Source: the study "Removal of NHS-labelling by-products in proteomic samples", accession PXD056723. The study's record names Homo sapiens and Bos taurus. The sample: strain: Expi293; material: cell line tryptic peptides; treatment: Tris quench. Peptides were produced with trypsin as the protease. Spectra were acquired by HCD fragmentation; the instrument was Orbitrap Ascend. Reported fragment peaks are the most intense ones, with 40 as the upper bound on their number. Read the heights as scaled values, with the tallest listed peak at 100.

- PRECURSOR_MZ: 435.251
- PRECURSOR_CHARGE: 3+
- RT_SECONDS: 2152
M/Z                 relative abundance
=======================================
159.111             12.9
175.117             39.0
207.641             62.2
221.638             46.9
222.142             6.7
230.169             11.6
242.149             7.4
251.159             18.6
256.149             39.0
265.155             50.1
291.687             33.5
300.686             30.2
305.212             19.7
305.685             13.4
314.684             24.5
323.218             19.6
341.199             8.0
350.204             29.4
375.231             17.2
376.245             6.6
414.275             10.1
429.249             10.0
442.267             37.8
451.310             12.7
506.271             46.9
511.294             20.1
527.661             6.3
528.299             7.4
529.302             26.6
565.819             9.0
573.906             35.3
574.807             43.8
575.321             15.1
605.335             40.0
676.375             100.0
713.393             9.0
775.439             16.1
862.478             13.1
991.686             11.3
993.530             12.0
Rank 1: [TMTpro]-HSVAVMTVR
Conf.: almost certain
Lower-ranked matches: none found
Modified residues: a TMTpro tag on the N-terminus; Formula: C50[13C]7H99N15[15N]2O15S; Calculated mass: 1302.7403 Da; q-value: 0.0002; Neutral mass: 1302.731 Da; Order not fixed by the main ion series: T7-V8
Labelled peaks: 175.117 y1 | 221.638 b1 2+ | 222.142 b1 2+ M+1 | 256.149 b2-H2O 2+ | 265.155 b2 2+ | 305.212 intact tag | 305.685 b3-H2O 2+ | 314.684 b3 2+ | 341.199 b4-H2O 2+ | 350.204 b4 2+ | 375.231 y3 | 414.275 a1 | 429.249 parent-H2O 3+ | 442.267 b1 | 506.271 y4 | 511.294 b2-H2O | 529.302 b2 | 605.335 y5 | 676.375 y6 | 775.439 y7 | 862.478 y8